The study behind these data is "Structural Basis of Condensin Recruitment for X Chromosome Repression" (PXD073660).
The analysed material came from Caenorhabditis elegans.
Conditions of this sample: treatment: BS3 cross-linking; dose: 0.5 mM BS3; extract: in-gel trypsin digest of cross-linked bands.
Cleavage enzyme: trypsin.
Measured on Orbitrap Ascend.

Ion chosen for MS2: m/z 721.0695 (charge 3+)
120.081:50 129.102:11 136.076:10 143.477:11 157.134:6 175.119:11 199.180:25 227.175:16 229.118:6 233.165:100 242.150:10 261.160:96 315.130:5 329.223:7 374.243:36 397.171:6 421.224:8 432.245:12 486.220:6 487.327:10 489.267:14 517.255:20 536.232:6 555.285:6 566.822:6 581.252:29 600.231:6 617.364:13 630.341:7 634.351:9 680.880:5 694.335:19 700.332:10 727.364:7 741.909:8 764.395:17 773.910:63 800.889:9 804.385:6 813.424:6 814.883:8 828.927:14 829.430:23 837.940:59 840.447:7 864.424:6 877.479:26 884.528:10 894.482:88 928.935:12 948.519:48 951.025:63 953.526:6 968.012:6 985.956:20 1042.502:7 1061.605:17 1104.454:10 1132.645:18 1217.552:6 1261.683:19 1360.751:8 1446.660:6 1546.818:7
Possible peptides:
* FLILQGEVEAIALM(+15.99)K(+57.02)PTSK (more likely than not)
Neutral mass: 2160.187 Da
Fragment assignments:
120.081	immonium F
129.102	y1-H2O+
199.180	int(LI-CO)
227.175	int(LI)
229.118	int(EV)
233.165	a2+
242.150	int(LQ)
261.160	b2+
315.130	int(QGE)
374.243	b3+
432.245	y4+
487.327	b4+
566.822	y10++
617.364	y5+
634.351	y17+++
680.880	y12++
741.909	y14-CH4SO++
764.395	y6+
773.910	y14++
828.927	y15-H2O++
829.430	y15-NH3++
837.940	y15++
877.479	y7+
894.482	y16++
948.519	y8+
951.025	y17++
1061.605	y9+
1132.645	y10+
1261.683	y11+
1360.751	y12+
1546.818	y14+